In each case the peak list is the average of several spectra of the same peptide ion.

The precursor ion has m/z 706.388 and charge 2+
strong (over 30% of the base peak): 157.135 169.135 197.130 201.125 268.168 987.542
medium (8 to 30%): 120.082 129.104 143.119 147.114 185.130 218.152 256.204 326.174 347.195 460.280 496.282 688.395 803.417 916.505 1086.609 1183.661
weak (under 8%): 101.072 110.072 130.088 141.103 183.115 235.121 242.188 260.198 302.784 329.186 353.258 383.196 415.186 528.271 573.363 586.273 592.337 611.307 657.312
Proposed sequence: DLPVAIDDIIEAK [confident, 99%]
Modified residues: none
Chemical formula: C63H106N14O22
Intensity explained: 85%
Bonds covered: 11 of 12
Species: Escherichia coli
Residues whose order the peaks leave open: D1-L2
Peak labels:
ion	m/z
y1-H2O	129.104
y1-NH3	130.088
y1	147.114
int(AI-CO)	157.135
int(PV-CO)	169.135
int(AI)	185.130
int(PV)	197.130
a2	201.125
y2	218.152
int(PVA)	268.168
b3	326.174
y3-H2O	329.186
y3	347.195
int(AIDD)	415.186
y4	460.280
b5	496.282
y5	573.363
y11^2+	592.337
int(PVAIDD)	611.307
y6	688.395
y7	803.417
y8	916.505
y9	987.542
y10	1086.609
y11	1183.661

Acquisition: organism=Escherichia coli. Fragment ions were generated by HCD.